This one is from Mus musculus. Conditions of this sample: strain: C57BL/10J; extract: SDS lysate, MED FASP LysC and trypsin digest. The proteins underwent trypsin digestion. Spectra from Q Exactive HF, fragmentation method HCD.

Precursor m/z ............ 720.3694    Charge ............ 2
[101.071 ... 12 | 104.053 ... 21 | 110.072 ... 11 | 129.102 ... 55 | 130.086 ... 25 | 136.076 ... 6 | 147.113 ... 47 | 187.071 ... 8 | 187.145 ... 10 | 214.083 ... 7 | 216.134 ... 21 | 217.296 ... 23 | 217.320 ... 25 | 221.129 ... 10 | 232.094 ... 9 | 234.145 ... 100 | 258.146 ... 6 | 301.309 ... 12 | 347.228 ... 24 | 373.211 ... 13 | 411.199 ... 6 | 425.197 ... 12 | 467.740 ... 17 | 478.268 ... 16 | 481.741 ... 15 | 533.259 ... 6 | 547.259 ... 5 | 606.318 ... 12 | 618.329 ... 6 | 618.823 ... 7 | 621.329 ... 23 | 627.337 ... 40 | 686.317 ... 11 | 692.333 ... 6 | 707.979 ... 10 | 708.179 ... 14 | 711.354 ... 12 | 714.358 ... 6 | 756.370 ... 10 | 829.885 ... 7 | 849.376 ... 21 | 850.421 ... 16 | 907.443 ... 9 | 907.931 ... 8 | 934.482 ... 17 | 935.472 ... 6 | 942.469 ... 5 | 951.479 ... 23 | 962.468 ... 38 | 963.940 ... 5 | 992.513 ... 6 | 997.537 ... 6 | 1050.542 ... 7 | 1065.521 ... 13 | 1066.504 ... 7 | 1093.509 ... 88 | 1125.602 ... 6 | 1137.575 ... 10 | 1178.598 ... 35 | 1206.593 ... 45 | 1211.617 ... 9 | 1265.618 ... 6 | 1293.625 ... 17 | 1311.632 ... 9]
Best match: ADQQSRYIMISK
Assignment confidence: 0.98
PTMs: none; Explained intensity: 62%; Backbone bonds with an ion: 8 of 11; Species: Mus musculus; Neutral mass: 1438.724 Da
Peak annotations: y1 at 147.113, y2 at 234.145, y3 at 347.228, y4 at 478.268, y9 at 1125.602, y10++ at 627.337, b2 at 187.071, b6 at 686.317, b7 at 849.376, b7++ at 425.197, b8 at 962.468, b8++ at 481.741, b9 at 1093.509, b9++ at 547.259, b10 at 1206.593, b11 at 1293.625, y1-H2O at 129.102, y1-NH3 at 130.086, y2-H2O at 216.134, y10-H2O++ at 618.329, y10-NH3++ at 618.823, a10 at 1178.598, immonium Q at 101.071, immonium M at 104.053, immonium Y at 136.076
Likely co-fragmented peptide: SSGASVTTQPTEFK (2+), giving b3 at 232.094, y8 at 951.479, y9 at 1050.542, y10 at 1137.575